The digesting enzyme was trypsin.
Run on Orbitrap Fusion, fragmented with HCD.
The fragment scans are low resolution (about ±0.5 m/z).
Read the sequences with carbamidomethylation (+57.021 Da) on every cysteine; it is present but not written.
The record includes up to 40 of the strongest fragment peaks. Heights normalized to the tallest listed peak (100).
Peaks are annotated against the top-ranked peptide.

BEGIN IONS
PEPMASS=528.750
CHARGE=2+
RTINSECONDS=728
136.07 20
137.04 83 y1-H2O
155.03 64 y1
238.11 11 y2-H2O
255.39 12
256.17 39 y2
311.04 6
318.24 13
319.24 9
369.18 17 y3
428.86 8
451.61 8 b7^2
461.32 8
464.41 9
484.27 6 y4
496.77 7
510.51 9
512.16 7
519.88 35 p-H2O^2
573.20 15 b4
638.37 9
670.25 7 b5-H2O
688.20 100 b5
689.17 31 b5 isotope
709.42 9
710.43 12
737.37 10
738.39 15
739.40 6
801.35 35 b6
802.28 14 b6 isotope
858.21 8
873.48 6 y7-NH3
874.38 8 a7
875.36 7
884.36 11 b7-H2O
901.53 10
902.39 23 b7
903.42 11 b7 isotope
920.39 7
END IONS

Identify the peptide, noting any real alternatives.
1. R(+10.01)MCDDITK(+8.01) | 99%

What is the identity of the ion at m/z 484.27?
The annotation at m/z 484.27 is y4, which stands for the last 4 residues (DITK), charge 1+.